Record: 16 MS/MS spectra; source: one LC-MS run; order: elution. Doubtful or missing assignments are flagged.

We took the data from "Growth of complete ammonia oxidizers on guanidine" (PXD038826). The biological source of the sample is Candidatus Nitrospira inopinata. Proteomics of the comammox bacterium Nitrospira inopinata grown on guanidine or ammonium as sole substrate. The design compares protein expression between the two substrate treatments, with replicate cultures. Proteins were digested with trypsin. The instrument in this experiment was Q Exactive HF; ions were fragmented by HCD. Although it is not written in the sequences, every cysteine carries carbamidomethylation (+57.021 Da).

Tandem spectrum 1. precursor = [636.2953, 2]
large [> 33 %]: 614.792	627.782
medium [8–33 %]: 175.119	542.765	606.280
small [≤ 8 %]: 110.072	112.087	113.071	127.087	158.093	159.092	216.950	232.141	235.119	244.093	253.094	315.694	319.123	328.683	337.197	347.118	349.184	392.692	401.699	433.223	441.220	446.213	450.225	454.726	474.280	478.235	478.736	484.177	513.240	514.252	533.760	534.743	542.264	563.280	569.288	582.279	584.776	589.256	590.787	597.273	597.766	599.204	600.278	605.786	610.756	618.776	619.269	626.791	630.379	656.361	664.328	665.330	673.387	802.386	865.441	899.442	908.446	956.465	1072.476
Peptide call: WCHDRNK(carb)GR
Match confidence: 50%
Other contenders: none
Ions assigned:
  110.072 immonium H
  112.087 immonium R-NH3
  158.093 y(1)-NH3+
  159.092 immonium W
  175.119 y(1)+
  232.141 y(2)+
  319.123 a(2)+
  328.683 y(5)-NH3++
  337.197 y(5)++
  347.118 b(2)+
  454.726 y(7)-NH3++
  484.177 b(3)+
  534.743 y(8)-NH3++
  599.204 b(4)+
  627.782 precursor-NH3++
  656.361 y(5)-NH3+
  673.387 y(5)+
  908.446 y(7)-NH3+

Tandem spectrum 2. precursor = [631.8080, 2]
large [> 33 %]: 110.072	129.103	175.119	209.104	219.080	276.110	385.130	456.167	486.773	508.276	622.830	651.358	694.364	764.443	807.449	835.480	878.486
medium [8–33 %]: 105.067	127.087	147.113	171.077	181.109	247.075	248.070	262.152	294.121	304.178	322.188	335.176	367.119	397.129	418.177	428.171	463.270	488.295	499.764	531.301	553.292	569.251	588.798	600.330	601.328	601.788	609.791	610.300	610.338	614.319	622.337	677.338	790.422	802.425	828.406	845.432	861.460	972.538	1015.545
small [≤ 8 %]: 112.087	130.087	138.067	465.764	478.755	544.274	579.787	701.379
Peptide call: SCHAIYANK(carb)R
Match confidence: 75%
Other contenders: none
Ions assigned:
  110.072 immonium H
  112.087 immonium R-NH3
  175.119 y(1)+
  248.070 b(2)+
  322.188 internal HAI
  367.119 b(3)-H2O+
  385.130 b(3)+
  428.171 a(4)+
  456.167 b(4)+
  499.764 y(8)-NH3++
  508.276 y(8)++
  531.301 y(4)+
  569.251 b(5)+
  677.338 y(5)-NH3+
  694.364 y(5)+
  790.422 y(6)-NH3+
  807.449 y(6)+
  861.460 y(7)-NH3+
  878.486 y(7)+
  1015.545 y(8)+

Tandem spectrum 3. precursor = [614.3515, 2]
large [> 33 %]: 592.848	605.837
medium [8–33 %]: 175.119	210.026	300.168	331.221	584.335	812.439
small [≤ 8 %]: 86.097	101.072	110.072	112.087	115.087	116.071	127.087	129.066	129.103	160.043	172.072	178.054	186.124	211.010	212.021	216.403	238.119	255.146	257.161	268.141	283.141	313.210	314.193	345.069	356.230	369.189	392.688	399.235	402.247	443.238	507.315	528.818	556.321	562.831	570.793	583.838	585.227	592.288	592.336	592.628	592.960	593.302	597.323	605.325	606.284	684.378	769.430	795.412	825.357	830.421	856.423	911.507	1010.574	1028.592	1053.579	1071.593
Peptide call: (carb)-AGKVQQLERR
Match confidence: 75%
Other contenders: AGK(carb)VQQLERR (prob. 15%)
The fragments leave the site open.
Protein: Large ribosomal subunit protein uL18 (rplR, A0A0S4KYG6)
Ions assigned for the leading candidate:
  86.097 immonium L/I
  101.072 immonium Q
  112.087 immonium R-NH3
  172.072 b(2)+
  175.119 y(1)+
  255.146 b(5)-H2O++
  283.141 b(3)-NH3+
  300.168 b(3)+
  313.210 y(2)-H2O+
  314.193 y(2)-NH3+
  331.221 y(2)+
  356.230 internal KVQ
  399.235 b(4)+
  443.238 y(3)-NH3+
  528.818 y(8)++
  556.321 y(4)-NH3+
  605.837 precursor-NH3++
  684.378 y(5)-NH3+
  812.439 y(6)-NH3+
  911.507 y(7)-NH3+
  1053.579 b(9)+

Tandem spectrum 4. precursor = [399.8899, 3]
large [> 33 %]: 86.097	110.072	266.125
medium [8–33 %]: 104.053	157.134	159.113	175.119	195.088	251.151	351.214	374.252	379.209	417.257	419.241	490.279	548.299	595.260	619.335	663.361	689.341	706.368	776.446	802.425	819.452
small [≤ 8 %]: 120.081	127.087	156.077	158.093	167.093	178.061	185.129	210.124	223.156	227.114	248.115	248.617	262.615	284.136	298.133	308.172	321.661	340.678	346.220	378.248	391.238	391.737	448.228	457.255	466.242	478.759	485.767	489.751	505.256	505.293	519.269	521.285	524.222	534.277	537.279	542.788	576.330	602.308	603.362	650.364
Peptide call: LAGHLSAMAK(carb)R
Match confidence: 90%
Other contenders: none
Cleavages seen: 10 of 10
Protein: 2-C-methyl-D-erythritol 2,4-cyclodiphosphate synthase (ispF, A0A0S4KXW8)
Ions assigned:
  86.097 immonium L/I
  104.053 immonium M
  110.072 immonium H
  157.134 a(2)+
  158.093 y(1)-NH3+
  167.093 internal GH-CO
  175.119 y(1)+
  185.129 b(2)+
  195.088 internal GH
  223.156 internal HL-CO
  251.151 internal HL
  266.125 internal AGH
  308.172 internal GHL
  346.220 y(2)+
  351.214 a(4)+
  379.209 b(4)+
  417.257 y(3)+
  478.759 y(8)++
  534.277 y(10)-NH3++
  542.788 y(10)++
  548.299 y(4)+
  602.308 y(5)-NH3+
  619.335 y(5)+
  650.364 b(7)+
  689.341 y(6)-NH3+
  706.368 y(6)+
  802.425 y(7)-NH3+
  819.452 y(7)+

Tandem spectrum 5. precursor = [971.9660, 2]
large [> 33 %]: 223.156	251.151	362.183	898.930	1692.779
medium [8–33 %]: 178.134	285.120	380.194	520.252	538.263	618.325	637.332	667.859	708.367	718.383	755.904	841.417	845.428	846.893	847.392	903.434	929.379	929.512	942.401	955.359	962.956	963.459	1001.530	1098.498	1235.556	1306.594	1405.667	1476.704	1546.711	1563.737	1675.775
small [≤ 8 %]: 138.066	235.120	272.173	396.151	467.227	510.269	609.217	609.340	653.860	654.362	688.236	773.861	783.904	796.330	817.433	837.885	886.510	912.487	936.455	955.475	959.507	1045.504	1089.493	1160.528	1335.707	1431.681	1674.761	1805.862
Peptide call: HIESAVAHRPHVTMDDGA
Match confidence: 99%
Other contenders: none
Cleavages seen: 15 of 17
Protein: Adenosylhomocysteinase (ahcY, A0A0S4KQ19)
Specificity: one end was not made by the enzyme
Ions assigned:
  223.156 a(2)+
  235.120 internal PH
  251.151 b(2)+
  362.183 b(3)-H2O+
  380.194 b(3)+
  467.227 b(4)+
  510.269 a(5)+
  520.252 b(5)-H2O+
  538.263 b(5)+
  609.217 y(6)+
  609.340 a(6)+
  618.325 b(11)++
  637.332 b(6)+
  667.859 b(12)++
  708.367 b(7)+
  718.383 b(13)++
  773.861 y(15)-NH3++
  783.904 b(14)++
  817.433 a(8)+
  837.885 y(16)-H2O++
  841.417 b(15)++
  845.428 b(8)+
  846.893 y(16)++
  847.392 y(16)++ iso1
  898.930 b(16)++
  903.434 y(17)++
  942.401 y(9)+
  962.956 precursor-H2O++
  963.459 precursor-NH3++
  1001.530 b(9)+
  1098.498 y(10)+
  1235.556 y(11)+
  1306.594 y(12)+
  1405.667 y(13)+
  1476.704 y(14)+
  1546.711 y(15)-NH3+
  1563.737 y(15)+
  1674.761 y(16)-H2O+
  1675.775 y(16)-H2O+ iso1
  1692.779 y(16)+
  1805.862 y(17)+

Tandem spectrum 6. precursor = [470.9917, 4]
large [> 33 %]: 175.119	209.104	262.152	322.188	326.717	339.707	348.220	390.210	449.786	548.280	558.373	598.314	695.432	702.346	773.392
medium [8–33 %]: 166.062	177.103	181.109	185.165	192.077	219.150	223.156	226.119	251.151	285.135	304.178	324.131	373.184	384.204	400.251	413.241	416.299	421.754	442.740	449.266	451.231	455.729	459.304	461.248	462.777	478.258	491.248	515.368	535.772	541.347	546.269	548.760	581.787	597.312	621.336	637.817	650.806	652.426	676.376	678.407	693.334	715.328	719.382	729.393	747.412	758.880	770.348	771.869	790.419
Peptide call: unknown

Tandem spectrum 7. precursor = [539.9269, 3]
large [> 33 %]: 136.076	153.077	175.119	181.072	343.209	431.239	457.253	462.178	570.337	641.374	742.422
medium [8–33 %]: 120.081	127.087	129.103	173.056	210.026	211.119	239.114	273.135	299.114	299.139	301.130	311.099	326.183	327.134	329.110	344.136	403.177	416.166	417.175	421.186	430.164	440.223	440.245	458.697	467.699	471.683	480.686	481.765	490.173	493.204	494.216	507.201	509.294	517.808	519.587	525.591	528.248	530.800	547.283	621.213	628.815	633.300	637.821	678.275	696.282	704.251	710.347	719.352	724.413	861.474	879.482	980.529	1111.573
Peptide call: (carb)-HYYMTHTAINPAR
Match confidence: 90%
Other contenders: none
Cleavages seen: 11 of 12
Protein: Glutathionyl-hydroquinone reductase YqjG (yqjG, A0A0S4KQZ2)
Ions assigned:
  136.076 immonium Y
  153.077 a(1)+
  175.119 y(1)+
  181.072 b(1)+
  211.119 internal TH-CO
  239.114 internal TH
  299.139 internal YY-CO
  326.183 y(3)-NH3+
  327.134 internal YY
  343.209 y(3)+
  344.136 b(2)+
  431.239 y(8)-H2O++
  440.223 y(4)-NH3+
  440.245 y(8)++
  457.253 y(4)+
  481.765 y(9)-H2O++
  507.201 b(3)+
  547.283 y(10)-H2O++
  570.337 y(5)+
  628.815 y(11)-H2O++
  637.821 y(11)++
  641.374 y(6)+
  710.347 y(12)-H2O++
  719.352 y(12)++
  724.413 y(7)-H2O+
  742.422 y(7)+
  861.474 y(8)-H2O+
  879.482 y(8)+
  980.529 y(9)+
  1111.573 y(10)+

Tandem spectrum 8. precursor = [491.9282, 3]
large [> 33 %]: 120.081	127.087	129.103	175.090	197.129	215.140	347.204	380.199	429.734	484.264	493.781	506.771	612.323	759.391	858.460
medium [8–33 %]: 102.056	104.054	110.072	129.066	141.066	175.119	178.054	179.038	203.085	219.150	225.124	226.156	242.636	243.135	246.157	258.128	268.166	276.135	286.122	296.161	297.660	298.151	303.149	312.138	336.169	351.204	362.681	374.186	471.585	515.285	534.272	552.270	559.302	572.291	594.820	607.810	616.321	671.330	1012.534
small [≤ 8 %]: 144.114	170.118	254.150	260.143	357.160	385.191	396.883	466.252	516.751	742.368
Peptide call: ELAMK(carb)VFQHTAR
Match confidence: 70%
Other contenders: (carb)-ELAMKVFQHTAR (prob. 10%)
The fragments leave the site open.
Protein: Bifunctional purine biosynthesis protein PurH (purH, A0A0S4KW79)
Ions assigned for the leading candidate:
  102.056 a(1)+
  104.054 immonium M
  110.072 immonium H
  120.081 immonium F
  175.090 internal AM-CO
  175.119 y(1)+
  203.085 internal AM
  215.140 a(2)+
  225.124 b(2)-H2O+
  242.636 y(4)++
  243.135 b(2)+
  246.157 y(2)+
  276.135 internal FQ
  296.161 b(3)-H2O+
  297.660 y(5)-H2O++
  298.151 y(5)-NH3++
  303.149 internal MK(carb)
  347.204 y(3)+
  374.186 internal AMK(carb)
  380.199 y(6)++
  429.734 y(7)++
  466.252 y(4)-H2O+
  484.264 y(4)+
  506.771 y(8)-NH3++
  515.285 y(8)++
  572.291 y(9)-NH3++
  607.810 y(10)-NH3++
  612.323 y(5)+
  742.368 y(6)-NH3+
  759.391 y(6)+
  858.460 y(7)+
  1012.534 y(8)-NH3+

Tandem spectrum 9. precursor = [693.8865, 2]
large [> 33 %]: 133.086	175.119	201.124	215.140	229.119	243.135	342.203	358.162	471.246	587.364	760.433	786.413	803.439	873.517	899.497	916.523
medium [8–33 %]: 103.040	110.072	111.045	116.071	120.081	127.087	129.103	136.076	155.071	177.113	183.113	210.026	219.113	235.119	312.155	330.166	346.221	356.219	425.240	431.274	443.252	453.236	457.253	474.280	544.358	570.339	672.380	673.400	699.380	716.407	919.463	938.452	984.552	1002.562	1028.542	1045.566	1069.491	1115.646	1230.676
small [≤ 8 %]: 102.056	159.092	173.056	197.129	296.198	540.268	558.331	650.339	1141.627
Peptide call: LDLELSELQK(carb)R
Match confidence: 90%
Other contenders: none
Cleavages seen: 9 of 10
Protein: DUF465 domain-containing protein (NITINOP_2798, A0A0S4KX20)
Ions assigned:
  102.056 immonium E
  175.119 y(1)+
  201.124 a(2)+
  215.140 internal LE-CO
  229.119 b(2)+
  243.135 internal LE
  312.155 internal ELS-H2O
  330.166 internal ELS
  342.203 b(3)+
  346.221 y(2)+
  356.219 internal LEL
  358.162 internal DLE
  443.252 a(4)+
  453.236 b(4)-H2O+
  457.253 y(3)-NH3+
  471.246 b(4)+
  474.280 y(3)+
  570.339 y(4)-NH3+
  587.364 y(4)+
  699.380 y(5)-NH3+
  716.407 y(5)+
  786.413 y(6)-NH3+
  803.439 y(6)+
  899.497 y(7)-NH3+
  916.523 y(7)+
  1028.542 y(8)-NH3+
  1045.566 y(8)+
  1141.627 y(9)-NH3+

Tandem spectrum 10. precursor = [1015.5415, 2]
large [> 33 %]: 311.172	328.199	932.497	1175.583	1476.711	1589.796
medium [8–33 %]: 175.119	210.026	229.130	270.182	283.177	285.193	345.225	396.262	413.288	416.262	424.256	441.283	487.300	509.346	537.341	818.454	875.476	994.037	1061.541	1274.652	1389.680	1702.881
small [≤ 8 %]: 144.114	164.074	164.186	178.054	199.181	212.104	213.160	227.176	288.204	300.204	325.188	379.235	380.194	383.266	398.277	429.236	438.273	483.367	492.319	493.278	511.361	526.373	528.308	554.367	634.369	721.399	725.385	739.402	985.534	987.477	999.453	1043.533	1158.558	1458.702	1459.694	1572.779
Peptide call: K(carb)GVLISDVNEGGPSFAAGIR
Match confidence: 85%
Other contenders: none
Cleavages seen: 18 of 19
Protein: Protease Do (degP, A0A0S4KWP4)
Ions assigned:
  144.114 a(1)+
  175.119 y(1)+
  199.181 internal LI-CO
  212.104 b(2)-NH3+
  213.160 internal VL
  227.176 internal LI
  229.130 b(2)+
  270.182 internal GVL
  288.204 y(2)+
  300.204 a(3)+
  311.172 b(3)-NH3+
  328.199 b(3)+
  345.225 y(3)+
  383.266 internal GVLI
  413.288 a(4)+
  416.262 y(4)+
  424.256 b(4)-NH3+
  429.236 internal LISD
  441.283 b(4)+
  487.300 y(5)+
  526.373 a(5)+
  537.341 b(5)-NH3+
  554.367 b(5)+
  634.369 y(6)+
  721.399 y(7)+
  739.402 b(7)-NH3+
  818.454 y(8)+
  875.476 y(9)+
  932.497 y(10)+
  1043.533 y(11)-H2O+
  1061.541 y(11)+
  1158.558 y(12)-NH3+
  1175.583 y(12)+
  1274.652 y(13)+
  1389.680 y(14)+
  1458.702 y(15)-H2O+
  1459.694 y(15)-NH3+
  1476.711 y(15)+
  1572.779 y(16)-NH3+
  1589.796 y(16)+
  1702.881 y(17)+

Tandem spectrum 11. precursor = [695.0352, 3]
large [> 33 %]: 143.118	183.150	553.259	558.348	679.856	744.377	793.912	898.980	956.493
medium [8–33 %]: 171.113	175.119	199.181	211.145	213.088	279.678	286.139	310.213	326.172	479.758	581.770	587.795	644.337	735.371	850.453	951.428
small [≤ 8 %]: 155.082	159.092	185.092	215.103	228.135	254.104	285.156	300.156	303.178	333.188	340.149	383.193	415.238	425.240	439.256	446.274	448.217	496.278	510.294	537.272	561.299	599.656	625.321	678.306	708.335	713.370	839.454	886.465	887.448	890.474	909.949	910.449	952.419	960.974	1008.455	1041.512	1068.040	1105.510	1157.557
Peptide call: AVDPLVEALTDEVGDVRQR selected as M+1
Match confidence: 99%
Other contenders: none
Cleavages seen: 14 of 18
Protein: HEAT repeat domain-containing protein (NITINOP_0143, A0A0S4KN01)
Ions assigned:
  143.118 a(2)+
  171.113 b(2)+
  175.119 y(1)+
  183.150 internal PL-CO
  185.092 internal DP-CO
  211.145 internal PL
  213.088 internal DP
  215.103 internal VD
  279.678 y(4)++
  286.139 b(3)+
  300.156 internal VEA
  303.178 y(2)+
  310.213 internal PLV
  326.172 internal DPL
  383.193 b(4)+
  415.238 y(7)++
  425.240 internal VDPL
  439.256 internal PLVE
  479.758 y(8)++
  496.278 b(5)+
  510.294 internal PLVEA
  537.272 y(9)++
  558.348 y(4)+
  587.795 y(10)++
  599.656 y(16)+++
  644.337 y(11)++
  679.856 y(12)++
  713.370 y(6)-NH3+
  735.371 y(13)-H2O++
  744.377 y(13)++
  793.912 y(14)++
  850.453 y(15)++
  898.980 y(16)++
  956.493 y(17)++
  1157.557 y(10)-NH3+

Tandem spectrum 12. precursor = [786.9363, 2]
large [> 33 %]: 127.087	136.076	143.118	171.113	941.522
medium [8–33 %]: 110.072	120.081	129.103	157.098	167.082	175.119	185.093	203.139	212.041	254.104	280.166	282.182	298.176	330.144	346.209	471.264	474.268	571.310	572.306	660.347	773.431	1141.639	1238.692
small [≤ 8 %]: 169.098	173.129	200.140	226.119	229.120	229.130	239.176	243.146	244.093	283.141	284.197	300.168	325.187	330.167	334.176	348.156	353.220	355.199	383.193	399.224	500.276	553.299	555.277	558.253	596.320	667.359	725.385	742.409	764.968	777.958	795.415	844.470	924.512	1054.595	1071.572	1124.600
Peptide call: GIYPSLPALWQAGAK selected as M+1
Match confidence: 99%
Other contenders: none
Cleavages seen: 9 of 14
Protein: Putative Iron(III) dicitrate transport protein FecA (NITINOP_1884, A0A0S4KUJ1)
Ions assigned:
  129.103 y(1)-H2O+
  136.076 immonium Y
  143.118 a(2)+
  157.098 internal PS-CO
  167.082 internal PS-H2O
  169.098 internal PA
  171.113 b(2)+
  185.093 internal PS
  200.140 y(2)-H2O+
  280.166 internal PSL-H2O
  282.182 internal LPA
  298.176 internal PSL
  300.168 internal LW
  330.144 internal YPS-H2O
  334.176 b(3)+
  346.209 y(4)+
  348.156 internal YPS
  471.264 y(9)++
  474.268 y(5)+
  596.320 internal PALWQ
  660.347 y(6)+
  667.359 internal PALWQA
  773.431 y(7)+
  844.470 y(8)+
  941.522 y(9)+
  1141.639 y(11)+
  1238.692 y(12)+

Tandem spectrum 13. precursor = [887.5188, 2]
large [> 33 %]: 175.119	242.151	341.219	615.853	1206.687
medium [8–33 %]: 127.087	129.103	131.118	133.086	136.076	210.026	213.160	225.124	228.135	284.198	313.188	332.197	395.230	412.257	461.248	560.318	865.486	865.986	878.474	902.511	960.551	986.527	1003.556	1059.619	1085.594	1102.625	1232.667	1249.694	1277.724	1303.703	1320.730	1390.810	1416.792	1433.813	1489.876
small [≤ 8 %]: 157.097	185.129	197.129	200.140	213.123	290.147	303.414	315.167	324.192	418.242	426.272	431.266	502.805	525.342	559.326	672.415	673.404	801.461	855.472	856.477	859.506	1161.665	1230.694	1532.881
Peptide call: LQVLAFVTTQLVK(carb)DR
Match confidence: 85%
Other contenders: none
Cleavages seen: 13 of 14
Protein: Putative Nitrite oxidoreductase, cytochrome c containing membrane subunit (NITINOP_3335, A0A0S4KV82)
Ions assigned:
  175.119 y(1)+
  185.129 internal LA
  200.140 internal QV-CO
  213.160 internal VL
  225.124 b(2)-NH3+
  228.135 internal QV
  242.151 b(2)+
  284.198 internal VLA
  290.147 y(2)+
  324.192 b(3)-NH3+
  332.197 internal LAF
  341.219 b(3)+
  412.257 internal QVLA
  431.266 internal VLAF
  461.248 y(3)+
  525.342 b(5)+
  560.318 y(4)+
  672.415 b(6)+
  673.404 y(5)+
  801.461 y(6)+
  902.511 y(7)+
  986.527 y(8)-NH3+
  1003.556 y(8)+
  1085.594 y(9)-NH3+
  1102.625 y(9)+
  1232.667 y(10)-NH3+
  1249.694 y(10)+
  1303.703 y(11)-NH3+
  1320.730 y(11)+
  1416.792 y(12)-NH3+
  1433.813 y(12)+
  1532.881 y(13)+

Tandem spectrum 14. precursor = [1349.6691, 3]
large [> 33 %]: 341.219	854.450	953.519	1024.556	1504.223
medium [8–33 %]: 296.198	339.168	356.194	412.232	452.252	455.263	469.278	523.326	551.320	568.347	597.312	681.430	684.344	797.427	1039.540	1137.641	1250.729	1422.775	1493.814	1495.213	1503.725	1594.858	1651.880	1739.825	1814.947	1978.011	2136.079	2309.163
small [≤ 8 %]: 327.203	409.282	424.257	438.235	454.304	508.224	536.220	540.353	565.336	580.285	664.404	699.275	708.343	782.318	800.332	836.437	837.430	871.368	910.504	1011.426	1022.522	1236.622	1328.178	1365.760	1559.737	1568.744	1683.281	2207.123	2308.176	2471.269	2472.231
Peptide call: VQLNLLNDEPMSGYYTAGTYYGTAGDIIAVGLSGQHQK selected as M+2
Match confidence: 99%
Other contenders: none
Cleavages seen: 25 of 37
Protein: Short chain amide porin (NITINOP_2921, A0A0S4KUZ2)
Ions assigned:
  341.219 b(3)+
  356.194 internal QLN
  412.232 y(3)+
  438.235 b(4)-NH3+
  454.304 internal LNLL
  455.263 b(4)+
  469.278 internal QLNL
  536.220 internal PMSGY
  540.353 a(5)+
  551.320 b(5)-NH3+
  568.347 b(5)+
  580.285 y(5)-NH3+
  597.312 y(5)+
  664.404 b(6)-NH3+
  681.430 b(6)+
  684.344 y(6)+
  797.427 y(7)+
  836.437 y(8)-H2O+
  837.430 y(8)-NH3+
  854.450 y(8)+
  910.504 b(8)+
  953.519 y(9)+
  1022.522 b(9)-NH3+
  1024.556 y(10)+
  1039.540 b(9)+
  1137.641 y(11)+
  1250.729 y(12)+
  1365.760 y(13)+
  1422.775 y(14)+
  1493.814 y(15)+
  1495.213 y(29)-NH3++
  1503.725 y(29)++
  1504.223 y(29)++ iso1
  1559.737 y(30)-NH3++
  1594.858 y(16)+
  1651.880 y(17)+
  1814.947 y(18)+
  1978.011 y(19)+
  2136.079 y(21)+
  2207.123 y(22)+
  2308.176 y(23)+
  2309.163 y(23)+ iso1

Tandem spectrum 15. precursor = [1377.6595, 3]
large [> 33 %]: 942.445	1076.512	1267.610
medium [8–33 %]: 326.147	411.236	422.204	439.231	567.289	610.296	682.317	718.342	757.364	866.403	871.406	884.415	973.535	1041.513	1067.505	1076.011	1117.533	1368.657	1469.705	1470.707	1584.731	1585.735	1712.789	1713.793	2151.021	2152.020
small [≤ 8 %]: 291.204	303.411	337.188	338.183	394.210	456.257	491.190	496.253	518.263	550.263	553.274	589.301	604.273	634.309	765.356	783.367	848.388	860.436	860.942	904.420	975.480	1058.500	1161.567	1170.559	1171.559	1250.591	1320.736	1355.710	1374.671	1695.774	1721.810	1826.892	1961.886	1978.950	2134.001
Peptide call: GVTPGSLYAEWNVFNDNIPGGNIQDTTPEVANFGGGTYR selected as M+3
Match confidence: 95%
Other contenders: none
Cleavages seen: 19 of 38
Protein: Putative Variant PEP-CTERM exosortase signal (NITINOP_1869, A0A0S4KU42)
Ions assigned:
  326.147 internal PGGN
  337.188 b(4)-H2O+
  338.183 y(2)+
  394.210 b(5)-H2O+
  422.204 y(3)-NH3+
  439.231 y(3)+
  491.190 internal FNDN
  496.253 y(4)+
  518.263 internal PGSLY
  553.274 y(5)+
  567.289 internal PGGNIQ
  589.301 internal PGSLYA
  610.296 y(6)+
  634.309 y(12)++
  757.364 y(7)+
  848.388 y(16)-NH3++
  871.406 y(8)+
  942.445 y(9)+
  975.480 b(10)+
  1041.513 y(10)+
  1067.505 y(21)-NH3++
  1076.011 y(21)++
  1076.512 y(21)++ iso1
  1161.567 b(11)+
  1170.559 y(11)+
  1171.559 y(11)+ iso1
  1250.591 y(12)-NH3+
  1267.610 y(12)+
  1368.657 y(13)+
  1374.671 b(13)+
  1469.705 y(14)+
  1470.707 y(14)+ iso1
  1584.731 y(15)+
  1585.735 y(15)+ iso1
  1695.774 y(16)-NH3+
  1712.789 y(16)+
  1713.793 y(16)+ iso1
  2134.001 y(21)-NH3+
  2151.021 y(21)+
  2152.020 y(21)+ iso1

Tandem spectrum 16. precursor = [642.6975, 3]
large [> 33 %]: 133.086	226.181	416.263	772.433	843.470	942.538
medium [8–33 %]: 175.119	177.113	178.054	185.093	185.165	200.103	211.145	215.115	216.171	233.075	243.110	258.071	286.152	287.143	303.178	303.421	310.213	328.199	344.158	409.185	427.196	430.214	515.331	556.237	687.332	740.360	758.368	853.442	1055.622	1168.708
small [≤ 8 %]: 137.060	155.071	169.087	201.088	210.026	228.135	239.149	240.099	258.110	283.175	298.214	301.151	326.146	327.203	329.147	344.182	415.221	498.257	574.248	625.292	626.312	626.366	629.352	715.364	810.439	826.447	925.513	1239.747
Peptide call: (carb)-AQTTELALLVAEQVLQR
Match confidence: 60%
Other contenders: none
Ions assigned:
  175.119 y(1)+
  201.088 internal AE
  215.115 a(2)+
  228.135 internal QV
  240.099 internal EQ-H2O
  243.110 b(2)+
  258.110 internal EQ
  286.152 y(2)-NH3+
  298.214 internal LAL
  303.178 y(2)+
  326.146 b(3)-H2O+
  329.147 internal AEQ
  344.158 b(3)+
  344.182 internal TEL
  415.221 internal TELA
  416.263 y(3)+
  427.196 b(4)-H2O+
  515.331 y(4)+
  556.237 b(5)-H2O+
  574.248 b(5)+
  626.366 y(5)-NH3+
  687.332 b(6)+
  740.360 b(7)-H2O+
  758.368 b(7)+
  772.433 y(6)+
  826.447 y(7)-NH3+
  843.470 y(7)+
  853.442 b(8)-H2O+
  925.513 y(8)-NH3+
  942.538 y(8)+
  1055.622 y(9)+
  1168.708 y(10)+
  1239.747 y(11)+